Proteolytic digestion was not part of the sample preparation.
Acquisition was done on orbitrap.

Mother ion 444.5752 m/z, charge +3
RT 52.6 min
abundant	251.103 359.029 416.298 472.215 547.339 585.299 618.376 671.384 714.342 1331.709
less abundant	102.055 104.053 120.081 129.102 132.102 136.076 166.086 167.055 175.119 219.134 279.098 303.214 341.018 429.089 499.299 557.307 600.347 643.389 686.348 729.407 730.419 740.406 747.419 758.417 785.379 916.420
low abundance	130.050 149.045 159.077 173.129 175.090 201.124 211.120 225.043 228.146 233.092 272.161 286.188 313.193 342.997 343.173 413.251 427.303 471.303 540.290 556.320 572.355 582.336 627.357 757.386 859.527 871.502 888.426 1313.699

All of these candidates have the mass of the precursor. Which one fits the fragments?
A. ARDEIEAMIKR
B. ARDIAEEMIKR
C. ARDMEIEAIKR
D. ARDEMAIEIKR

Candidate A, ARDEIEAMIKR. A count of matched b and y ions gives 13 for A, 8 for B, 6 for C and 7 for D.

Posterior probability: 99%
Explained peaks:
- y1, 175.12
- y2, 303.21
- y3, 416.30
- y4, 547.34
- y5, 618.38
- y6, 747.42
- b2, 228.15
- b3, 343.17
- b4, 472.22
- b5, 585.30
- b6, 714.34
- b7, 785.38
- b8, 916.42
- y2-NH3, 286.19
- y6-H2O, 729.41
- b2-NH3, 211.12
- a5, 557.31
- a6, 686.35
- a7, 757.39
- a8, 888.43
- precursor, 1331.71
- imm(E), 102.06
- imm(M), 104.05